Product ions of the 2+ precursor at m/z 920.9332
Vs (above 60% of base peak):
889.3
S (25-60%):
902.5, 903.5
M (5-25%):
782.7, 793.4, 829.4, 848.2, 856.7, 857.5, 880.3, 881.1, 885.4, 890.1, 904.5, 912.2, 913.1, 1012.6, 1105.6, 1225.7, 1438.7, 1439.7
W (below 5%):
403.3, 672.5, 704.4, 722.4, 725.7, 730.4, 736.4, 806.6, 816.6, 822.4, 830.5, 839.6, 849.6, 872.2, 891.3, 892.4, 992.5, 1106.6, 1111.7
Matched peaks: {"y3": 403.3, "y6": 736.4, "y7": 849.6, "y8": 1012.6, "y9": 1111.7, "y10": 1225.7, "y12 2+": 725.7, "y13 2+": 782.7, "b6": 730.4, "b7": 829.4, "b8": 992.5, "b9": 1105.6, "b12": 1438.7, "b14 2+": 848.2, "precursor-H2O 2+": 912.2, "b7 isotope": 830.5, "b9 isotope": 1106.6, "b12 isotope": 1439.7}
Match: NYNSHNVYIM[+15.9949]ADKQK (very strong, 99%)
Modifications: oxidation on M10
Chemical formula: C79H121N23O26S
Calculated mass: 1839.8574 Da
Precursor mass error: -3.0 ppm
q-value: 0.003
Species: Aequorea victoria
Residues the ladder does not order: N1-Y2, S4-H5, M10-D12, K13-Q14

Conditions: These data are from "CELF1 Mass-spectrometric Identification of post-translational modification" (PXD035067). Taxonomy: Homo sapiens. The protease used was trypsin. The instrument was Orbitrap Fusion Lumos, and the fragmentation method was CID. MS2 resolution: low (0.5 m/z tolerance).